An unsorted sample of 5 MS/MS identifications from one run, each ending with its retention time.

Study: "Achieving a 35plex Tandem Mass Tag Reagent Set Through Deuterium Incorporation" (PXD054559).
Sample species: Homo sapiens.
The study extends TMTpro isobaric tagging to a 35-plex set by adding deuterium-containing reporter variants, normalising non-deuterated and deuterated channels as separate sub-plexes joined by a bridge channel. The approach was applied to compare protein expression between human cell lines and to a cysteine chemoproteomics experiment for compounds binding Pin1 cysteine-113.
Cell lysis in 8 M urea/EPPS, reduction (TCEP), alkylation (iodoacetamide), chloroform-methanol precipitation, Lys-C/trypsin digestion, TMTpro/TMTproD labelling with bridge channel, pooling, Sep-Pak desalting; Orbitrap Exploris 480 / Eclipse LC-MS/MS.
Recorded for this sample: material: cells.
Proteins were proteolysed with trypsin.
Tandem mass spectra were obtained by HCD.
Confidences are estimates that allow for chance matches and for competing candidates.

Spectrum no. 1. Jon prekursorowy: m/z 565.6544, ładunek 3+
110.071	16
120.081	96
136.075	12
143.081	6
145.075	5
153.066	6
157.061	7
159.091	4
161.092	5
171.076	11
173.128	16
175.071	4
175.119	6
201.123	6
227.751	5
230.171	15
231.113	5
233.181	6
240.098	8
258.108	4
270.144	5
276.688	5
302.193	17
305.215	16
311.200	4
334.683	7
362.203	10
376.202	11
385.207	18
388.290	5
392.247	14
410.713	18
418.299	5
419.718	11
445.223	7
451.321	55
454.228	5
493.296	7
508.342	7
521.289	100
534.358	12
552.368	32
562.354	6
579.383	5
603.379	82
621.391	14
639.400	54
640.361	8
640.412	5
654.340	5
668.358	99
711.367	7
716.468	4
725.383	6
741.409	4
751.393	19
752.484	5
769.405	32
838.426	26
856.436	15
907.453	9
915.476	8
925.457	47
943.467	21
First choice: (tmtpro)-SEFTSSLSTK(tmtpro)
Reliability: very strong
Fragment matches:
110.071	16 = n/a
120.081	96 = imm(F)
136.075	12 = n/a
143.081	6 = n/a
145.075	5 = n/a
153.066	6 = n/a
157.061	7 = SS-H2O internal
159.091	4 = n/a
161.092	5 = n/a
171.076	11 = n/a
173.128	16 = SL-CO internal
175.071	4 = SS internal
175.119	6 = n/a
201.123	6 = SL internal
227.751	5 = n/a
230.171	15 = n/a
231.113	5 = n/a
233.181	6 = n/a
240.098	8 = n/a
258.108	4 = n/a
270.144	5 = n/a
276.688	5 = y2++
302.193	17 = n/a
305.215	16 = whole tag
311.200	4 = y3-H2O++
334.683	7 = n/a
362.203	10 = n/a
376.202	11 = n/a
385.207	18 = n/a
388.290	5 = n/a
392.247	14 = b1
410.713	18 = n/a
418.299	5 = n/a
419.718	11 = n/a
445.223	7 = n/a
451.321	55 = y1
454.228	5 = n/a
493.296	7 = a2
508.342	7 = n/a
521.289	100 = b2
534.358	12 = y2-H2O
552.368	32 = y2
562.354	6 = n/a
579.383	5 = n/a
603.379	82 = n/a
621.391	14 = y3-H2O
639.400	54 = y3
640.361	8 = a3
640.412	5 = n/a
654.340	5 = n/a
668.358	99 = b3
711.367	7 = n/a
716.468	4 = n/a
725.383	6 = n/a
741.409	4 = a4
751.393	19 = b4-H2O
752.484	5 = y4
769.405	32 = b4
838.426	26 = b5-H2O
856.436	15 = b5
907.453	9 = n/a
915.476	8 = a6
925.457	47 = b6-H2O
943.467	21 = b6
Eluted at 41.3 min

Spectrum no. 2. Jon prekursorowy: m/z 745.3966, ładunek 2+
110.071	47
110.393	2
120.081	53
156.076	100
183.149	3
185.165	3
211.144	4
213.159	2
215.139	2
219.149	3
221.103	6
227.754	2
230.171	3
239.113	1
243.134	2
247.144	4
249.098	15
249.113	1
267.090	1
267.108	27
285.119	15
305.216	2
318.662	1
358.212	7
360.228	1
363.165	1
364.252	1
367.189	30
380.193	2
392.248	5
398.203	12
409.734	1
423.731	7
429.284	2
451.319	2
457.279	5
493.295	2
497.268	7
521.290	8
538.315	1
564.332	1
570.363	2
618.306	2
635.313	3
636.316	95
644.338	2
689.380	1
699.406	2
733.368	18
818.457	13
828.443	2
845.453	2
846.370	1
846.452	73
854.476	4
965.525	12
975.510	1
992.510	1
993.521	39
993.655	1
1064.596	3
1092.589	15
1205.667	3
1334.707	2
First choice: (tmtpro)-SEDPLFVLEH
Reliability: very strong
Fragment matches:
110.071	47 = imm(H)
110.393	2 = n/a
120.081	53 = imm(F)
156.076	100 = y1
183.149	3 = PL-CO internal
185.165	3 = VL-CO internal
211.144	4 = PL internal
213.159	2 = VL internal
215.139	2 = LE-CO internal
219.149	3 = FV-CO internal
221.103	6 = n/a
227.754	2 = n/a
230.171	3 = n/a
239.113	1 = n/a
243.134	2 = LE internal
247.144	4 = FV internal
249.098	15 = n/a
249.113	1 = n/a
267.090	1 = n/a
267.108	27 = y2-H2O
285.119	15 = y2
305.216	2 = whole tag
318.662	1 = n/a
358.212	7 = PLF internal
360.228	1 = LFV internal
363.165	1 = n/a
364.252	1 = a1
367.189	30 = n/a
380.193	2 = y3-H2O
392.248	5 = b1
398.203	12 = y3
409.734	1 = n/a
423.731	7 = n/a
429.284	2 = n/a
451.319	2 = n/a
457.279	5 = PLFV internal
493.295	2 = a2
497.268	7 = y4
521.290	8 = b2
538.315	1 = n/a
564.332	1 = n/a
570.363	2 = PLFVL internal
618.306	2 = b3-H2O
635.313	3 = n/a
636.316	95 = b3
644.338	2 = y5
689.380	1 = n/a
699.406	2 = PLFVLE internal
733.368	18 = b4
818.457	13 = a5
828.443	2 = b5-H2O
845.453	2 = n/a
846.370	1 = n/a
846.452	73 = b5
854.476	4 = y7
965.525	12 = a6
975.510	1 = b6-H2O
992.510	1 = n/a
993.521	39 = b6
993.655	1 = n/a
1064.596	3 = a7
1092.589	15 = b7
1205.667	3 = b8
1334.707	2 = b9
Eluted at 70.3 min

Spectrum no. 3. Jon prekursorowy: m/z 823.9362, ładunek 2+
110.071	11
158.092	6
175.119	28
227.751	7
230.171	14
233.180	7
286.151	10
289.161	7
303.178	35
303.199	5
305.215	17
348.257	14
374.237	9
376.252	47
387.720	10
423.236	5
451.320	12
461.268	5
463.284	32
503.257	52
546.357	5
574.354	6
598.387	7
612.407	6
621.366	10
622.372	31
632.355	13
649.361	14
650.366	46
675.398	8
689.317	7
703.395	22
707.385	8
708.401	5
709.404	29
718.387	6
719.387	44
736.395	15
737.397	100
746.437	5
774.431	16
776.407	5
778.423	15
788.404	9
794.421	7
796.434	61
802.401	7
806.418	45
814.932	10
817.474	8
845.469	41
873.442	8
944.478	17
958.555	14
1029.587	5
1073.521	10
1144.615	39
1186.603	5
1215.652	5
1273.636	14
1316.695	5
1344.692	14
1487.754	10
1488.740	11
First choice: (tmtpro)-NLQNAIADAEQR
Reliability: strong
Fragment matches:
110.071	11 = n/a
158.092	6 = y1-NH3
175.119	28 = y1
227.751	7 = n/a
230.171	14 = n/a
233.180	7 = n/a
286.151	10 = y2-NH3
289.161	7 = n/a
303.178	35 = y2
303.199	5 = n/a
305.215	17 = n/a
348.257	14 = n/a
374.237	9 = n/a
376.252	47 = n/a
387.720	10 = n/a
423.236	5 = n/a
451.320	12 = n/a
461.268	5 = n/a
463.284	32 = n/a
503.257	52 = y4
546.357	5 = n/a
574.354	6 = n/a
598.387	7 = n/a
612.407	6 = n/a
621.366	10 = n/a
622.372	31 = n/a
632.355	13 = n/a
649.361	14 = n/a
650.366	46 = n/a
675.398	8 = n/a
689.317	7 = y6
703.395	22 = n/a
707.385	8 = n/a
708.401	5 = n/a
709.404	29 = n/a
718.387	6 = n/a
719.387	44 = n/a
736.395	15 = n/a
737.397	100 = n/a
746.437	5 = a4
774.431	16 = b4
776.407	5 = n/a
778.423	15 = n/a
788.404	9 = n/a
794.421	7 = n/a
796.434	61 = n/a
802.401	7 = y7
806.418	45 = n/a
814.932	10 = p-H2O++
817.474	8 = a5
845.469	41 = b5
873.442	8 = y8
944.478	17 = n/a
958.555	14 = b6
1029.587	5 = b7
1073.521	10 = n/a
1144.615	39 = b8
1186.603	5 = n/a
1215.652	5 = b9
1273.636	14 = n/a
1316.695	5 = a10
1344.692	14 = b10
1487.754	10 = n/a
1488.740	11 = n/a
Eluted at 54.8 min

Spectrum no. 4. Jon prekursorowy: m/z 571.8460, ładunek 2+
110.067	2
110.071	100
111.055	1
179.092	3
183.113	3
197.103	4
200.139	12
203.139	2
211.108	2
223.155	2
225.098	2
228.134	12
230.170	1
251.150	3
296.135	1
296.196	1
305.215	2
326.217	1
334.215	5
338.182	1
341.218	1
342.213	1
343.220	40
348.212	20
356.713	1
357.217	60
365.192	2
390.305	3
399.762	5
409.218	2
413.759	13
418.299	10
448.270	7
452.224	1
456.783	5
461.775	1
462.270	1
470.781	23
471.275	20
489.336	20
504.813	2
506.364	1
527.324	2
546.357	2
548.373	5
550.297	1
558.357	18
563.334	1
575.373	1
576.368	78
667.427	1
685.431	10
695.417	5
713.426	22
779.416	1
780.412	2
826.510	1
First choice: (tmtpro)-LASHLNLA
Reliability: very strong
Fragment matches:
110.067	2 = n/a
110.071	100 = imm(H)
111.055	1 = n/a
179.092	3 = n/a
183.113	3 = n/a
197.103	4 = SH-CO internal
200.139	12 = LN-CO internal
203.139	2 = y2
211.108	2 = n/a
223.155	2 = HL-CO internal
225.098	2 = SH internal
228.134	12 = LN internal
230.170	1 = n/a
251.150	3 = HL internal
296.135	1 = ASH internal
296.196	1 = n/a
305.215	2 = whole tag
326.217	1 = n/a
334.215	5 = n/a
338.182	1 = SHL internal
341.218	1 = LNL internal
342.213	1 = n/a
343.220	40 = n/a
348.212	20 = b4-H2O++
356.713	1 = n/a
357.217	60 = b4++
365.192	2 = HLN internal
390.305	3 = a1
399.762	5 = n/a
409.218	2 = ASHL internal
413.759	13 = b5++
418.299	10 = b1
448.270	7 = n/a
452.224	1 = SHLN internal
456.783	5 = n/a
461.775	1 = b6-H2O++
462.270	1 = b6-NH3++
470.781	23 = b6++
471.275	20 = n/a
489.336	20 = b2
504.813	2 = n/a
506.364	1 = n/a
527.324	2 = b7++
546.357	2 = n/a
548.373	5 = a3
550.297	1 = y5-NH3
558.357	18 = b3-H2O
563.334	1 = p-NH3++
575.373	1 = n/a
576.368	78 = b3
667.427	1 = n/a
685.431	10 = a4
695.417	5 = b4-H2O
713.426	22 = b4
779.416	1 = n/a
780.412	2 = n/a
826.510	1 = b5
Eluted at 46.0 min

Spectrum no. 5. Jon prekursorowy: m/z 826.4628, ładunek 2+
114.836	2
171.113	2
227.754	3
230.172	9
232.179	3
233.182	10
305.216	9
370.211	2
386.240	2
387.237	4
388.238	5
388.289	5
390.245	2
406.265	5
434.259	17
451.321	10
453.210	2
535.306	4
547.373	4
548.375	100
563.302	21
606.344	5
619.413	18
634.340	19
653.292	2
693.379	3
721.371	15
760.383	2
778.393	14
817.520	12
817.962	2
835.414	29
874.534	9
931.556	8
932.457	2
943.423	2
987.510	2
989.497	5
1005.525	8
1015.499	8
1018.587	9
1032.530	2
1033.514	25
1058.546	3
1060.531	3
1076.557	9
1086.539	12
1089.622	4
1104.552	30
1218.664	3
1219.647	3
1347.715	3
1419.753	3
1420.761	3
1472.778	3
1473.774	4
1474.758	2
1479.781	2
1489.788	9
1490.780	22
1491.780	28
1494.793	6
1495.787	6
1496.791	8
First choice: (tmtpro)-EEASGGPTAPK(tmtpro)
Reliability: very strong
Fragment matches:
114.836	2 = n/a
171.113	2 = n/a
227.754	3 = n/a
230.172	9 = n/a
232.179	3 = n/a
233.182	10 = n/a
305.216	9 = whole tag
370.211	2 = n/a
386.240	2 = n/a
387.237	4 = n/a
388.238	5 = n/a
388.289	5 = n/a
390.245	2 = n/a
406.265	5 = a1
434.259	17 = b1
451.321	10 = y1
453.210	2 = n/a
535.306	4 = a2
547.373	4 = n/a
548.375	100 = y2
563.302	21 = b2
606.344	5 = a3
619.413	18 = y3
634.340	19 = b3
653.292	2 = n/a
693.379	3 = a4
721.371	15 = b4
760.383	2 = b5-H2O
778.393	14 = b5
817.520	12 = y5
817.962	2 = n/a
835.414	29 = b6
874.534	9 = y6
931.556	8 = y7
932.457	2 = n/a
943.423	2 = n/a
987.510	2 = n/a
989.497	5 = n/a
1005.525	8 = a8
1015.499	8 = b8-H2O
1018.587	9 = y8
1032.530	2 = n/a
1033.514	25 = b8
1058.546	3 = n/a
1060.531	3 = n/a
1076.557	9 = a9
1086.539	12 = b9-H2O
1089.622	4 = y9
1104.552	30 = b9
1218.664	3 = y10
1219.647	3 = n/a
1347.715	3 = n/a
1419.753	3 = n/a
1420.761	3 = n/a
1472.778	3 = n/a
1473.774	4 = n/a
1474.758	2 = n/a
1479.781	2 = n/a
1489.788	9 = n/a
1490.780	22 = n/a
1491.780	28 = n/a
1494.793	6 = n/a
1495.787	6 = n/a
1496.791	8 = n/a
Eluted at 16.2 min